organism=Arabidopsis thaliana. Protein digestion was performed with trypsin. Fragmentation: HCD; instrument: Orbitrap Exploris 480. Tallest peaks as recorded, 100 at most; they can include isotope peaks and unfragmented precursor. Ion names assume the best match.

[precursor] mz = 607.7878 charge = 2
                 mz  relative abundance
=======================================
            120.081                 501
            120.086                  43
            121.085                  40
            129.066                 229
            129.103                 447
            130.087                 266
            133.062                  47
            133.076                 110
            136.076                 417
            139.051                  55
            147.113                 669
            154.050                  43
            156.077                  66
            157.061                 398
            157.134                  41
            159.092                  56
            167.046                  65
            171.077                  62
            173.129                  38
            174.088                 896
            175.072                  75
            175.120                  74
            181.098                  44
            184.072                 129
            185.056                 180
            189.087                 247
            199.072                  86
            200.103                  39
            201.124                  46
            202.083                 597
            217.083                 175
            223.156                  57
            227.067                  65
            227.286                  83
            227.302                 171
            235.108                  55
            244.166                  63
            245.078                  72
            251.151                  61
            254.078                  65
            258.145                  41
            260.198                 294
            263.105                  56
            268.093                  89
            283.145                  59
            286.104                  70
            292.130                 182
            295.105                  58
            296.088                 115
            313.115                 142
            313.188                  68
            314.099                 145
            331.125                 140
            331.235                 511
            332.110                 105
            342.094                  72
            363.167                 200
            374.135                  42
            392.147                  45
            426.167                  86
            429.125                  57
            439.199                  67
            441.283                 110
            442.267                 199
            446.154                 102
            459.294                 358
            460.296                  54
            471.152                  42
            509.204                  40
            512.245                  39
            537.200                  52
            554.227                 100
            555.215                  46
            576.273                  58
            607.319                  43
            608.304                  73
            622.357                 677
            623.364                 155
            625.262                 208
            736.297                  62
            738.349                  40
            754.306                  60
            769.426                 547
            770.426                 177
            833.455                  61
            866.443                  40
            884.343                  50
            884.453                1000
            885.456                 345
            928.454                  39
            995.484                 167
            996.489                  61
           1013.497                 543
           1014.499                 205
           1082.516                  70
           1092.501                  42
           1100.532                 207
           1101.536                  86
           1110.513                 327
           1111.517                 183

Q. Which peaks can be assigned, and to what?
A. 120.081 [immonium F], 121.085 [immonium F M+1], 129.103 [y1-18], 130.087 [y1-17], 136.076 [immonium Y], 147.113 [y1], 174.088 [a2], 184.072 [b2-18], 185.056 [b2-17], 189.087 [int. SE-28], 199.072 [int. SE-18], 200.103 [int. QA], 202.083 [b2], 217.083 [int. SE], 227.067 [int. ED-18], 235.108 [int. DF-28], 245.078 [int. ED], 260.198 [y2], 263.105 [int. DF], 292.130 [int. YQ], 313.115 [b3-18], 313.188 [int. QAL], 314.099 [b3-17], 331.125 [b3], 331.235 [y3], 332.110 [int. SED], 363.167 [int. YQA], 374.135 [int. EDF-18], 392.147 [int. EDF], 426.167 [int. DFY], 429.125 [b4-17], 439.199 [int. FYQ], 441.283 [y4-18], 442.267 [y4-17], 446.154 [b4], 459.294 [y4], 460.296 [y4 M+1], 554.227 [int. DFYQ], 622.357 [y5], 623.364 [y5 M+1], 769.426 [y6], 770.426 [y6 M+1], 866.443 [y7-18], 884.343 [b7], 884.453 [y7], 885.456 [y7 M+1], 995.484 [y8-18], 996.489 [y8-18 M+1], 1013.497 [y8], 1014.499 [y8 M+1], 1082.516 [y9-18], 1100.532 [y9], 1101.536 [y9 M+1]

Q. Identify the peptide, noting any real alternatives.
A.
1. NSEDFYQALK (very strong)